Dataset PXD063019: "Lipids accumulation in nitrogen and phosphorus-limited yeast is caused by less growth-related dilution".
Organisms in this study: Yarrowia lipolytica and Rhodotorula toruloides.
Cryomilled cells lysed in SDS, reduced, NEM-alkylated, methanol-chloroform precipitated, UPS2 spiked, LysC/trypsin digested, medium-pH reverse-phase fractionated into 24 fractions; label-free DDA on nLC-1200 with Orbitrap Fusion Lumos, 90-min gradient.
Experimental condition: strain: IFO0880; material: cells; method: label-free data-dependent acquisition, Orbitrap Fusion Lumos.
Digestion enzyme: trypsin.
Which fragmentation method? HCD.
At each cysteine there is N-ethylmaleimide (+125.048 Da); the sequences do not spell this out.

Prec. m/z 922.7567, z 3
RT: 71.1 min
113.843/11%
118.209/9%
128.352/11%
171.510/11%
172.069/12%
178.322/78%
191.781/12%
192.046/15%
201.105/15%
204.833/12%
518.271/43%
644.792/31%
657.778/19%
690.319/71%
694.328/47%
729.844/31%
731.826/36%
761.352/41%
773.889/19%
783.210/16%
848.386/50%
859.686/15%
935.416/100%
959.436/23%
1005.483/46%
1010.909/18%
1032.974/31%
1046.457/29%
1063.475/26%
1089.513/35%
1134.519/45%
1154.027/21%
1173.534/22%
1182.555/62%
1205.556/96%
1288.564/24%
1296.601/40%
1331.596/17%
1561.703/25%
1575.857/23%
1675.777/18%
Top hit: SSPMGELFRPDNMVAAQSSAGN[Deamidated]NWAK
Certainty: probable
Chemical formula: C117H180N34O40S2 | Calculated monoisotopic mass: 2765.2537 Da | Error: -2.0 ppm | Residues whose order the peaks leave open: P3-M4, P10-N12, G21-N22, N23-K26
Fragment ions:
y9: 935.416
y12: 1205.556
y6: 690.319
y22^2: 1182.555
y8: 848.386
b9: 1005.483
y11: 1134.519
y4: 518.271
y7: 761.352
y24^2: 1296.601
b13^2: 731.826
y20^2: 1089.513
y19^2: 1032.974
y10-NH3: 1046.457
y10: 1063.475
b14: 1561.703
y18^2: 959.436
y22-H2O^2: 1173.534
y21^2: 1154.027
b12: 1331.596